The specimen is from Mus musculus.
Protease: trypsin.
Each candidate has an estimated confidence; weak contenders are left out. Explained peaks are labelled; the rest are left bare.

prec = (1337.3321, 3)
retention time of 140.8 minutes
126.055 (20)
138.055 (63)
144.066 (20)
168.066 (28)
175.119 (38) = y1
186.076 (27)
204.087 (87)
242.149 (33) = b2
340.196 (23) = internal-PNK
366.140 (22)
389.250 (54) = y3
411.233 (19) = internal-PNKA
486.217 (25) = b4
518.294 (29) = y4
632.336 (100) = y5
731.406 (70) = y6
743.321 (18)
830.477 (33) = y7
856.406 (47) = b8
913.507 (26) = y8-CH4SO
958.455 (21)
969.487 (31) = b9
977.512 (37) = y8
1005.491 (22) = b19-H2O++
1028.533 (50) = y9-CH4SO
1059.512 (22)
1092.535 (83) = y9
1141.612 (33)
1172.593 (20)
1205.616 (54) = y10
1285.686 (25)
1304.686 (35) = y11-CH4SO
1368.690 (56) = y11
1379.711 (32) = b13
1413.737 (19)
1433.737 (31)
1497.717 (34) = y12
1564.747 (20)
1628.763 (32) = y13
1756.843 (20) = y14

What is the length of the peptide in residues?
35 residues long.

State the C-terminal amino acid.
Arginine, R.

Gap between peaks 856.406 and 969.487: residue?
Observed 113.081, residue mass 113.084, matched to leucine or isoleucine (L/I).

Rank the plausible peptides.
LQDEIDAALPNKAPATYDTLLQMEYLDM[Oxidation]VVNETLR
Estimated confidence: near certain

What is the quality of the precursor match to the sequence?
Computed m/z 1337.3306, giving +1.1 ppm error.

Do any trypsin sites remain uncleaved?
Yes, 1: after K12.

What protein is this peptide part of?
Cytochrome P450 3A13 (Cyp3a13, Q64464), residues 331 to 365.

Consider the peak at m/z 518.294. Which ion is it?
m/z: 518.294 | Ion: y4 | Description: the last 4 residues (ETLR), charge 1+